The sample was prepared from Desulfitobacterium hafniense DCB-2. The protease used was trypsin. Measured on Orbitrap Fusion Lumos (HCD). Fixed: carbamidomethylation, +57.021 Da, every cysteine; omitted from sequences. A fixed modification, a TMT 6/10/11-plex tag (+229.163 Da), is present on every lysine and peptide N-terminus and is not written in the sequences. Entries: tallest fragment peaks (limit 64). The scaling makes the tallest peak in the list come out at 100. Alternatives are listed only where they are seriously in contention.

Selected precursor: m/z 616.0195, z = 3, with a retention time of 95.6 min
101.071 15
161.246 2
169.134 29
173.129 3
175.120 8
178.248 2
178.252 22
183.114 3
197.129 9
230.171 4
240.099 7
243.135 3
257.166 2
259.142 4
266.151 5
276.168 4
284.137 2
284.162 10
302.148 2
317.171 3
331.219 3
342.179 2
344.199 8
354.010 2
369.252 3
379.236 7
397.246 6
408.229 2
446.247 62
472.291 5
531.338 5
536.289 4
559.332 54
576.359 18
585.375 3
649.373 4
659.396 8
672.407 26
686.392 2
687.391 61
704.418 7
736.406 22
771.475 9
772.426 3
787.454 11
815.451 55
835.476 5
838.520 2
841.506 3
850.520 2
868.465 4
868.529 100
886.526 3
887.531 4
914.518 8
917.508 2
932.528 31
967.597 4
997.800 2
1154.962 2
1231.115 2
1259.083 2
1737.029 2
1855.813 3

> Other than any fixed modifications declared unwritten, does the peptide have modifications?
Yes. Modification list: oxidation on M12.

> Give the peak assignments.
mz,ion
175.120,y1
276.168,y2
536.289,y4
649.373,y5
736.406,y6
835.476,y7
932.528,y8
331.219,b1
446.247,b2
559.332,b3
687.391,b4
815.451,b5
914.518,b6
259.142,y2-NH3
472.291,y4-CH4SO
585.375,y5-CH4SO
672.407,y6-CH4SO
771.475,y7-CH4SO
868.529,y8-CH4SO
967.597,y9-CH4SO
531.338,a3
659.396,a4
787.454,a5
886.526,a6
169.134,int. VP-CO
197.129,int. VP
266.151,int. PVS-H2O
284.162,int. PVS
397.246,int. PVSI
101.071,imm(Q)
230.171,cleaved tag

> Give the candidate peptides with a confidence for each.
TDLQQVPVSIIM[+15.9949]TR
Confidence: secure
Not ruled out: none close

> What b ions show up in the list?
b1, b2, b3, b4, b5 and b6.